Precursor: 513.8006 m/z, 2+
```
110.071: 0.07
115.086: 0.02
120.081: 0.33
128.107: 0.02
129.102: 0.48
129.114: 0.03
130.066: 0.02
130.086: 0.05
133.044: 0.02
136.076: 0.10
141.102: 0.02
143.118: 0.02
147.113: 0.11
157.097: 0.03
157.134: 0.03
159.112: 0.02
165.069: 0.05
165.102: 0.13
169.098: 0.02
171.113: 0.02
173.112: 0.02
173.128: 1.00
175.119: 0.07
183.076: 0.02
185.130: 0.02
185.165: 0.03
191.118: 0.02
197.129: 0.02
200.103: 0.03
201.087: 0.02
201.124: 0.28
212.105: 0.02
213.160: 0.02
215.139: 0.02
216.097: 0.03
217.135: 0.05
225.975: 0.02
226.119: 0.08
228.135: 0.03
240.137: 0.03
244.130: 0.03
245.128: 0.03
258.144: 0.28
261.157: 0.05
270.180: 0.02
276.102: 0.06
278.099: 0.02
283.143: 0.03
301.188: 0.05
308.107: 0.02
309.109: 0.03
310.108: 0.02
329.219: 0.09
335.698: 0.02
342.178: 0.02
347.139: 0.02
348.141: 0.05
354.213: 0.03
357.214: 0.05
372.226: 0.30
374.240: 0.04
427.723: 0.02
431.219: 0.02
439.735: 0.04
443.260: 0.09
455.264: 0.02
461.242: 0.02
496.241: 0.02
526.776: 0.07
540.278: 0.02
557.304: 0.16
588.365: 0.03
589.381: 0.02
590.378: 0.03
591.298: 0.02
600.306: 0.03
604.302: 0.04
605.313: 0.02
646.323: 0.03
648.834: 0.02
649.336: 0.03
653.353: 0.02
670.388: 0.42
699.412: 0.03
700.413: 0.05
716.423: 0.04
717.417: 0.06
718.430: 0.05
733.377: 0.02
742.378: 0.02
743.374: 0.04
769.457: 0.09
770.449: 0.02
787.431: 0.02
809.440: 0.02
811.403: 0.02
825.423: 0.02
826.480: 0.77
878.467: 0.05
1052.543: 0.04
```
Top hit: SLGVINAPQK (almost certain, 99%)
Elemental formula: C45H79N13O14
Calculated mass: 1025.5869 Da
Precursor error: -0.3 ppm
Share of listed intensity explained: 63%
Bonds covered: 7 of 9
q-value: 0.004
Observed mass: 1025.587 Da
Order taken from the database: S1-L2, P8-Q9
Ions assigned: 173.128 [a2]; 826.480 [y8]; 129.102 [y1-H2O]; 670.388 [y6]; 372.226 [y3]; 258.144 [b3]; 201.124 [b2]; 557.304 [y5]; 147.113 [y1]; 329.219 [a4]; 443.260 [y4]; 769.457 [y7]; 226.119 [internal PQ]; 357.214 [b4]; 130.086 [y1-NH3]; 185.165 [internal VI-CO]; 354.213 [y3-H2O]; 283.143 [internal NAP]; 228.135 [internal IN]; 240.137 [b3-H2O]; 157.097 [internal GV]; 143.118 [internal LG-CO]; 169.098 [internal AP]; 540.278 [y5-NH3]; 335.698 [y6 2+]; 141.102 [internal AP-CO]; 270.180 [internal LGV]; 171.113 [internal LG]; 213.160 [internal VI]

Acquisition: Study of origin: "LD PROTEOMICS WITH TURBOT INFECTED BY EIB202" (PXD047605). Sample: Scophthalmus maximus. Experimental condition: material: liver lipid droplets; time: 48 hours post-injection; treatment: PBS injection (control). Peptides were generated by digestion with trypsin. Spectra from Q Exactive HF, fragmentation method HCD.